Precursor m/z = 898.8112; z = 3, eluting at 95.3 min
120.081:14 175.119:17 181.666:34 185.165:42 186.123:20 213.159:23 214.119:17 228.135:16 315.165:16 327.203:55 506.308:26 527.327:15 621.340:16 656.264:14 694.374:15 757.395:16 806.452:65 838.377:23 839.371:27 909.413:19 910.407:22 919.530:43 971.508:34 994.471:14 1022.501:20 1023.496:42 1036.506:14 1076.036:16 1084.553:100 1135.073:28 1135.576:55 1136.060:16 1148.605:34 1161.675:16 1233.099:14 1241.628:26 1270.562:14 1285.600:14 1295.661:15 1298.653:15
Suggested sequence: VLNVTPEHTVAEQDELLGKDLFAR
P(correct): 0.90
Competing matches: none found
PTMs: none
Calculated monoisotopic mass: 2693.4024 Da
Matched intensity: 66%
Cleavages seen: 11 of 23
Protein match: Adenosine 5'-phosphosulfate reductase (cysH, P9WIK3)
Location: 112-135
Measured neutral mass: 2693.412 Da
Matched peaks:
- 120.081: F immonium
- 175.119: y1
- 185.165: a2
- 186.123: internal GK
- 213.159: b2
- 214.119: internal NV
- 228.135: internal LN
- 315.165: internal NVT
- 327.203: b3
- 506.308: y4
- 527.327: b5
- 621.340: y5
- 694.374: y12-NH3++
- 806.452: y7
- 919.530: y8
- 971.508: y17++
- 1076.036: y19-NH3++
- 1084.553: y19++
- 1135.073: y20++
- 1135.576: y20++ isotope
- 1161.675: y10
- 1233.099: y22-NH3++
- 1241.628: y22++

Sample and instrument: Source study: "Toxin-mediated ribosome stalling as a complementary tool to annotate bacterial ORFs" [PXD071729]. Sample origin: Mycobacterium tuberculosis H37Rv. The peptides come from proteins digested with trypsin. For these measurements the instrument was Orbitrap Eclipse.